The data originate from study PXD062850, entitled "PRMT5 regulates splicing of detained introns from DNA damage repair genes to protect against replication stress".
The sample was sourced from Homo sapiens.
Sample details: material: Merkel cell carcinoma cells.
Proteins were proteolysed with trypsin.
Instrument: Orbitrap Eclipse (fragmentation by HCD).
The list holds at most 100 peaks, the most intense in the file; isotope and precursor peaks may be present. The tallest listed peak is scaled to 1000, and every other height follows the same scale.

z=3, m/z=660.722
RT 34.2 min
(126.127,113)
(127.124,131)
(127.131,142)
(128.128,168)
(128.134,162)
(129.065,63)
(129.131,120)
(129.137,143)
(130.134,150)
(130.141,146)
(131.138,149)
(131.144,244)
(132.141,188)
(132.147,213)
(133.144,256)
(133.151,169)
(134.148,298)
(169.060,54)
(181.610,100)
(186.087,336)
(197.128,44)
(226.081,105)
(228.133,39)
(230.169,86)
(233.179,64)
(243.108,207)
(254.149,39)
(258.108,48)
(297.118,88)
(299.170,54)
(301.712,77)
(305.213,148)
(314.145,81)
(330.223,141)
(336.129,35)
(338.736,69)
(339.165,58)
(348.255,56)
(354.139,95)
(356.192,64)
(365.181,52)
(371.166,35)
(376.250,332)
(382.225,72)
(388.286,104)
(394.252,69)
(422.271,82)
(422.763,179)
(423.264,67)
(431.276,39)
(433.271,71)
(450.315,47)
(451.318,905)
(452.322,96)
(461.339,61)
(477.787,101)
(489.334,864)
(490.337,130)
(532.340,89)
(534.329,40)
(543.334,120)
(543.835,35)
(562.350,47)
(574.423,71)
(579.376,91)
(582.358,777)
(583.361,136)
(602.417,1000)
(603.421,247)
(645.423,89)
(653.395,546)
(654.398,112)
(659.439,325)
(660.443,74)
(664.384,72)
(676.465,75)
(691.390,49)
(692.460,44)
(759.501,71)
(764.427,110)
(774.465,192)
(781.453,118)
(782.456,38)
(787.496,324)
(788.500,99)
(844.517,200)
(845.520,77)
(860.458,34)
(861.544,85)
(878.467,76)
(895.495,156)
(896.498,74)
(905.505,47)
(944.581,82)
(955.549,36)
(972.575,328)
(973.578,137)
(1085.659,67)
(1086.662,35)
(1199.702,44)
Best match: (tmtpro)-ALIGQGQLNQAMK(tmtpro)
ID confidence: 99%
PTMs: a TMTpro tag on the N-terminus and a TMTpro tag on K13 | Calculated monoisotopic mass: 1979.1483 Da | Explained intensity: 76% | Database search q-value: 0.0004 | Protein's organism: Homo sapiens | Order not fixed by the main ion series: G4-Q5
Peak assignments: b3 at 602.417; y1 at 451.318; b2 at 489.334; y2 at 582.358; y3 at 653.395; GQ internal at 186.087; b1 at 376.250; b7 at 972.575; b5 at 787.496; tag reporter at 134.148; tag reporter at 133.144; b3 13C at 603.421; tag reporter at 131.144; tag reporter at 132.147; NQ internal at 243.108; b6 at 844.517; tag reporter at 132.141; tag reporter at 133.151; tag reporter at 128.128; tag reporter at 128.134; y5 at 895.495; tag reporter at 130.134; tag reporter at 131.138; whole tag at 305.213; tag reporter at 130.141; tag reporter at 129.137; tag reporter at 127.131; b7 13C at 973.578; y2 13C at 583.361; tag reporter at 127.124; b2 13C at 490.337; tag reporter at 129.131; y4 at 781.453; tag reporter at 126.127; y3 13C at 654.398; y4-NH3 at 764.427; b5 13C at 788.500; y1 13C at 452.322; a7 at 944.581; QGQ internal at 314.145; b6 13C at 845.520; y5-NH3 at 878.467; y5 13C at 896.498; a3 at 574.423; a5 at 759.501; b8 at 1085.659; QLN internal at 356.192; a2 at 461.339; a1 at 348.255; IGQ internal at 299.170; b9 at 1199.702; LN internal at 228.133; y4 13C at 782.456; b7-NH3 at 955.549; b8 13C at 1086.662; GQGQ internal at 371.166